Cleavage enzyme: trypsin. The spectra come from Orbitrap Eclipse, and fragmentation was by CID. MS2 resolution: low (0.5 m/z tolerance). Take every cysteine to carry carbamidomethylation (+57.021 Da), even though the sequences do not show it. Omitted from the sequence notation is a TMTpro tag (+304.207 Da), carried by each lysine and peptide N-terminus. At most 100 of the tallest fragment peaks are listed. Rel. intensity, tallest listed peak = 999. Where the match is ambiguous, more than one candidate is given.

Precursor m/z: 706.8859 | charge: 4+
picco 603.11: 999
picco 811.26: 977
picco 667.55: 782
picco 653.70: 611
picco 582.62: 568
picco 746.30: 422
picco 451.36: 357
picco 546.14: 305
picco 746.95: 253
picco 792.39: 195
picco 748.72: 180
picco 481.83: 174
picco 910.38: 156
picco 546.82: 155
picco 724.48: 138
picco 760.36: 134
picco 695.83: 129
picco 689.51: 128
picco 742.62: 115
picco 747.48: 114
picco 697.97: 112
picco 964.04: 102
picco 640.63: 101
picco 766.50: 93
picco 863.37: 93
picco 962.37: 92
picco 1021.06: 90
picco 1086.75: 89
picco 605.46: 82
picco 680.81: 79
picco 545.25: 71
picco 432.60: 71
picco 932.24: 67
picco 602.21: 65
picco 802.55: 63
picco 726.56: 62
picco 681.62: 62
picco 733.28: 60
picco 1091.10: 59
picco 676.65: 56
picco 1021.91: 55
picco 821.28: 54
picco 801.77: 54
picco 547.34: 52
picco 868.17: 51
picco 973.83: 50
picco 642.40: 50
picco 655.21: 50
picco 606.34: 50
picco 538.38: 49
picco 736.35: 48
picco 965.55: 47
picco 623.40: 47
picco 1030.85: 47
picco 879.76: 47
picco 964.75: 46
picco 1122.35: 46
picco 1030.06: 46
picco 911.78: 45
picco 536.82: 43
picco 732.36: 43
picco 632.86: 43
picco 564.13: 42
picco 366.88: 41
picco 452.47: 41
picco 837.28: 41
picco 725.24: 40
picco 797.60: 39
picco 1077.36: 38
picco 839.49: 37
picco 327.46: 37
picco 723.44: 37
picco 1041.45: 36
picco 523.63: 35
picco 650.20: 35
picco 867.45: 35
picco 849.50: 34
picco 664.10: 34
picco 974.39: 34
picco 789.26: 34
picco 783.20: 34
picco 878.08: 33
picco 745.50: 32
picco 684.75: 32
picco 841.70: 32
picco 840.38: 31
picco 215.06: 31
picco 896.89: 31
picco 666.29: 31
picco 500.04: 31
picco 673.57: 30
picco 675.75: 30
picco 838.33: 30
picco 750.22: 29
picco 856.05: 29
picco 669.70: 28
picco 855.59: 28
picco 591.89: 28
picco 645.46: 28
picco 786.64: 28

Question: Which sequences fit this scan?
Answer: CAPVMVELEGETDPLLIAMK
Confidence: 99%

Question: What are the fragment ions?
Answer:
y8++ or b8++	603.11
y12++ or b12++	811.26
b9++	667.55
y9++ or y3	653.70
y2	582.62
y11++	746.30
y1	451.36
b6++	481.83
b11++	760.36
b10++	695.83
y4	766.50
b5	863.37
b6	962.37
b16-H2O++	1021.06
b17++	1086.75
a3	605.46
b4	732.36
y1 13C	452.47